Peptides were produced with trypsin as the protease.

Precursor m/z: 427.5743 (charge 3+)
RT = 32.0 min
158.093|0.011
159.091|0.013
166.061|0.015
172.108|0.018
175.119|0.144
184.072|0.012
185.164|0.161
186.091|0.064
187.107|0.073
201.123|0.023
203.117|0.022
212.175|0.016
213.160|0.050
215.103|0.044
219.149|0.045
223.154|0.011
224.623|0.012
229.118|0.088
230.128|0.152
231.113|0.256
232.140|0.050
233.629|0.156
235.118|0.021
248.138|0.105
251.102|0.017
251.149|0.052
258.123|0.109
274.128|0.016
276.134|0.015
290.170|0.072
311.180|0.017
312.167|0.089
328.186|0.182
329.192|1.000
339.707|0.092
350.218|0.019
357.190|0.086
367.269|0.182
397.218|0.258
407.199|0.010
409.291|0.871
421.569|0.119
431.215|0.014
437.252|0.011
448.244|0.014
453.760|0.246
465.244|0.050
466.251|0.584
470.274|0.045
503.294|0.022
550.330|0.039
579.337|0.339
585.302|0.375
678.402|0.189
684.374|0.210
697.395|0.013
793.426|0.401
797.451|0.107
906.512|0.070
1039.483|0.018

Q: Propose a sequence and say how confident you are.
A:
  QFVIDVLHPGR | 99%

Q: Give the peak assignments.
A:
y1-17: 158.093
y1: 175.119
internal-VI-28: 185.164
internal-DV-28: 187.107
internal-ID-28: 201.123
internal-VI: 213.160
internal-DV: 215.103
internal-LH-28: 223.154
internal-ID: 229.118
y2: 232.140
y4^2: 233.629
internal-HP: 235.118
a2: 248.138
internal-LH: 251.149
b2-18: 258.123
b2: 276.134
y5^2: 290.170
y3-18: 311.180
y3-17: 312.167
internal-VID: 328.186
y3: 329.192
y6^2: 339.707
internal-VLH: 350.218
b3-18: 357.190
y7^2: 397.218
precursor-18^3: 421.569
y4-18: 448.244
y8^2: 453.760
internal-DVLH: 465.244
y4: 466.251
b4-18: 470.274
y9^2: 503.294
y5: 579.337
b5-18: 585.302
y6: 678.402
b6-18: 684.374
y7: 793.426
b7-18: 797.451
y8: 906.512

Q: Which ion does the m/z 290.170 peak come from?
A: The ion y5^2 gives the peak at m/z 290.170; it corresponds to the last 5 residues (LHPGR), charge 2+.

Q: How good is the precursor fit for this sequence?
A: The error is -2.1 ppm relative to the theoretical m/z of 427.5752.

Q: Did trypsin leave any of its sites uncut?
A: No missed cleavages.

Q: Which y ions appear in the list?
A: y1, y2, y3, y4, y5, y6, y7, y8 and y9.